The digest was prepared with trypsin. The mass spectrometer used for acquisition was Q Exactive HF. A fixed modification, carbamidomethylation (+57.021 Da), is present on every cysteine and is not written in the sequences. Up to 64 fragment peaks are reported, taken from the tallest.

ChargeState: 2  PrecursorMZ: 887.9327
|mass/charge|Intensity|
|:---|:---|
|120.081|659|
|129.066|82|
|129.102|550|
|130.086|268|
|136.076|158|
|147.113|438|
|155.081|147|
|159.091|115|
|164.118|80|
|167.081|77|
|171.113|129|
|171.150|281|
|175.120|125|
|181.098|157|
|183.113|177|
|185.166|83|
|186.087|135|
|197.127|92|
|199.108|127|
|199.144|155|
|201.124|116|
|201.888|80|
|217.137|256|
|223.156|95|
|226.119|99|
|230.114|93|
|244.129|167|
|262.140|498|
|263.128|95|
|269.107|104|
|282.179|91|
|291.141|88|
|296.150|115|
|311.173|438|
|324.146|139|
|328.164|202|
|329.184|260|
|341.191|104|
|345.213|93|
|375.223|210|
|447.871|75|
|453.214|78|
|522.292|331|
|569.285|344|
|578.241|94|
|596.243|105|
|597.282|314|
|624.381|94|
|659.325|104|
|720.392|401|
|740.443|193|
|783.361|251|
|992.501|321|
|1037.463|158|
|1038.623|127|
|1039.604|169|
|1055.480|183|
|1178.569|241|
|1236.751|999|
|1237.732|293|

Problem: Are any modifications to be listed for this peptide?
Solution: None.

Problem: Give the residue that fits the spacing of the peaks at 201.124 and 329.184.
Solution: Difference 128.060, in line with glutamine (Q) (residue mass 128.059).

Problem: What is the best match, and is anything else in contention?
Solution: VTQMHWGGGTPTFLDK
ID confidence: near certain

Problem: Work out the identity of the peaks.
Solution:
imm. F: 120.081
y1-H2O: 129.102
y1-NH3: 130.086
y1: 147.113
imm. W: 159.091
int. TP-CO: 171.113
int. TP-H2O: 181.098
b2-H2O: 183.113
int. TP: 199.108
b2: 201.124
int. TQ: 230.114
y2-H2O: 244.129
y2: 262.140
int. MH: 269.107
int. HW-CO: 296.150
b3-H2O: 311.173
int. HW: 324.146
b3: 329.184
y3: 375.223
y4: 522.292
a5: 569.285
b5: 597.282
y6: 720.392
b6: 783.361
y10: 992.501
b10-H2O: 1037.463
b10: 1055.480